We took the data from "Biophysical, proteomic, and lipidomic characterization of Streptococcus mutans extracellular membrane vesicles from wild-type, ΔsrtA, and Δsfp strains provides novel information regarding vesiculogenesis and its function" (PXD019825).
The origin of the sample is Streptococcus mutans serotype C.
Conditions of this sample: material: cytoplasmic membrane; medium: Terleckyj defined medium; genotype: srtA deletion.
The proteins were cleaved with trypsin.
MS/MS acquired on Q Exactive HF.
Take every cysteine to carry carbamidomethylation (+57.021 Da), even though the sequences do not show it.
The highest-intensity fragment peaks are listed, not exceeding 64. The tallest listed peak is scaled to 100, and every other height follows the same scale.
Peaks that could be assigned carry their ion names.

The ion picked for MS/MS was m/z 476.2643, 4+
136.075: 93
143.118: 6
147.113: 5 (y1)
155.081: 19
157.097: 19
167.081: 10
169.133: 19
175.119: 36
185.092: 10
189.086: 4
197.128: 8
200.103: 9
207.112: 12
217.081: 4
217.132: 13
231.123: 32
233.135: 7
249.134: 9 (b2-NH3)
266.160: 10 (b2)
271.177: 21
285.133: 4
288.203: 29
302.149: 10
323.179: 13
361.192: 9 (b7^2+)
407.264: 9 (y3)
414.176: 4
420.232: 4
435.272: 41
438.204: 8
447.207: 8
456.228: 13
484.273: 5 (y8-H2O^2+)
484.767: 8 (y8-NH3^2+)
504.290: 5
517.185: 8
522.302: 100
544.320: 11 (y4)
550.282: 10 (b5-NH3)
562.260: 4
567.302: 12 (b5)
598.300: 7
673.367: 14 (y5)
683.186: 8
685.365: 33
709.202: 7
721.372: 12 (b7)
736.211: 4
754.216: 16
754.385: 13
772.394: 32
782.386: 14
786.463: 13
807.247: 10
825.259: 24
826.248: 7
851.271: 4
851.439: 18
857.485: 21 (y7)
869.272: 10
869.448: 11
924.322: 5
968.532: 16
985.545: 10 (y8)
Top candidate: KHPFGPGPVQALEHFLK
Confidence: secure, 99%
Modifications: none; Calculated mass: 1901.0312 Da; Matched intensity: 15%; Protein: Dipeptidase (pepV, Q8DTT4); Protein positions: 38-54; Organism: Streptococcus mutans; Measured neutral mass: 1901.028 Da